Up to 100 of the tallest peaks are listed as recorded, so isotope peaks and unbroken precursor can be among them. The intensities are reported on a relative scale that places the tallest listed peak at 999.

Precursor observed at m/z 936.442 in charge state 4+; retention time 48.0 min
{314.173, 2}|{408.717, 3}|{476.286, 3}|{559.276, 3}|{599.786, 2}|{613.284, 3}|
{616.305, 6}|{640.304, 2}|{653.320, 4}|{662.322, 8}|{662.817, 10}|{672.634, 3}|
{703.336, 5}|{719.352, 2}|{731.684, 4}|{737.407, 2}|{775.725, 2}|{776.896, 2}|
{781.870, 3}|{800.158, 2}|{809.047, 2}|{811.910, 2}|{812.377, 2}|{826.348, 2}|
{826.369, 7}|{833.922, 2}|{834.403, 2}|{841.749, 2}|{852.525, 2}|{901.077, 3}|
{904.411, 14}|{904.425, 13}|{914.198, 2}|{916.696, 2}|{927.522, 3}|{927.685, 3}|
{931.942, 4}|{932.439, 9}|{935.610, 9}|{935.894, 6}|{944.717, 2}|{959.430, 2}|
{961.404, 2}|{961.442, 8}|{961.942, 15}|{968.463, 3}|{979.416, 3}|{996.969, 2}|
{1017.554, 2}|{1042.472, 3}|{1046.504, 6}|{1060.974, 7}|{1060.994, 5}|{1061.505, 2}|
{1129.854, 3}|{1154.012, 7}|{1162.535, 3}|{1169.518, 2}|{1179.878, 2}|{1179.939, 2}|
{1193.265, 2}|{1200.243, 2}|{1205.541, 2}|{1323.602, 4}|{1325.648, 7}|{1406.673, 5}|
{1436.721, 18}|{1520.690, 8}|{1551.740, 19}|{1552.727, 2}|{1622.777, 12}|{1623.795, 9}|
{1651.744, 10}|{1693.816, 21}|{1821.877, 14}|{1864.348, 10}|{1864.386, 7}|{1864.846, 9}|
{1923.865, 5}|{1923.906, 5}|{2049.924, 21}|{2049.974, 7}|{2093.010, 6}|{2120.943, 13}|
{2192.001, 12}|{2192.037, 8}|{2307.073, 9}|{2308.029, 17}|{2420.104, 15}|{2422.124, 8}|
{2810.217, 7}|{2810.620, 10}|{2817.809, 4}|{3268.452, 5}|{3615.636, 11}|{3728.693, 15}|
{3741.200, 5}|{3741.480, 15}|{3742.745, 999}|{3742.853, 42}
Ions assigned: 3742.745 precursor | 1693.816 b15 | 2049.924 y19 | 1551.740 b13 | 1436.721 b12 | 2420.104 y23 | 961.942 y18^2 13C | 904.411 y17^2 | 1821.877 b16 | 2120.943 y20 | 1622.777 b14 | 2192.001 y21 | 1651.744 y15 | 2307.073 y22 | 961.442 y18^2 | 662.322 b11^2 | 1520.690 y14 | 826.369 y15^2 | 1154.012 y22^2 | 616.305 y11^2 | 1046.504 b19^2 | 703.336 y13^2 | 1060.994 y20^2 | 931.942 precursor-18^4 | 1323.602 b11 | 653.320 b11-18^2 | 559.276 b5 | 476.286 y4 | 408.717 b7-18^2 | 968.463 b17^2 | 1169.518 b21^2 | 1205.541 y33^3 | 809.047 b22^3 | 996.969 b18^2
Proposed peptides:
* KDDLSKFEC[Carbamidomethyl]TVIDAAQNGVMDSSSRPNADDSTLR (60%)
* something unlisted (40%)
Observed mass: 3741.739 Da

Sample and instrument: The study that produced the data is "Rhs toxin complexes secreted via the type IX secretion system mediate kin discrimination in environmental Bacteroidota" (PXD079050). The sample analysed here came from Chryseobacterium nematophagum. Sample conditions: material: culture supernatant (secreted proteins); genotype: wild type; time: overnight culture; extract: TCA precipitation. Enzymatic digestion was performed using trypsin. The experiment used timsTOF HT as its mass spectrometer.